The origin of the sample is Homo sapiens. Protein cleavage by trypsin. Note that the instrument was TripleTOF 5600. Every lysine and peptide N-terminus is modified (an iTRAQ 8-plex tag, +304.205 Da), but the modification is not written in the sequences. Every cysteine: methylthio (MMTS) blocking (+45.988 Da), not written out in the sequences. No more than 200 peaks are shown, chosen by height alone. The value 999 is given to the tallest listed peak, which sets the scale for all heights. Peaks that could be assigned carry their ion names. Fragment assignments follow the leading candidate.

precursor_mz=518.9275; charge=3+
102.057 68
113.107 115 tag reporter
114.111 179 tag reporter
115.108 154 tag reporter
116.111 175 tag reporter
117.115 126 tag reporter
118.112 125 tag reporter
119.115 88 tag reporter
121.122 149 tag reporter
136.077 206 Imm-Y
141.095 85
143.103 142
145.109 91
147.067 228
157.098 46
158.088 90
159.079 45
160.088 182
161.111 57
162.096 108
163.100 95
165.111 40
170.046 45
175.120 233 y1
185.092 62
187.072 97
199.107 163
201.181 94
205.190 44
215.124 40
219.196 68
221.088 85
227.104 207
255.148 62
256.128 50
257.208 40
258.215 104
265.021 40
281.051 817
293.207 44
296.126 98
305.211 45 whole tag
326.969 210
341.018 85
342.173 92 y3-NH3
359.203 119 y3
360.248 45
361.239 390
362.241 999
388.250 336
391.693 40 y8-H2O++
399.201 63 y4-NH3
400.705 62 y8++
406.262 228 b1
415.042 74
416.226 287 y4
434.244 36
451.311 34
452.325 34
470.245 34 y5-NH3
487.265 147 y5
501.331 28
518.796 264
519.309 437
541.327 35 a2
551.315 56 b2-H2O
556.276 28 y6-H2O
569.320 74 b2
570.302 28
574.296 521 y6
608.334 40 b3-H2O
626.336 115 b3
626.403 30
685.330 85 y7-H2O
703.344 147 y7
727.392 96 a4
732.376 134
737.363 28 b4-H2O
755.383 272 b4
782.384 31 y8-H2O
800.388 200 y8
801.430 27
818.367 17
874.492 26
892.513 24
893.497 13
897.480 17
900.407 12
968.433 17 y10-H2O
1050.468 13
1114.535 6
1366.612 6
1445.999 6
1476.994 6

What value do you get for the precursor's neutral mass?
1553.761 Da, calculated as (m/z − 1.00728) × 3.

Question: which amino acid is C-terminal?
Arginine (R)

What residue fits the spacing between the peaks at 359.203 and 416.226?
The residue mass of glycine (G) is 57.021, which matches the gap of 57.023.

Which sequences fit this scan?
TYGEPESAGPSR
Probability: 99%

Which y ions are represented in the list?
y1, y3, y4, y5, y6, y7 and y8.

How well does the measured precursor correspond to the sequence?
m/z (calc) = 518.9282; error = -1.4 ppm.

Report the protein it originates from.
Emerin (EMD, P50402), residues 104 to 115.

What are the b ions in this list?
b1, b2, b3 and b4.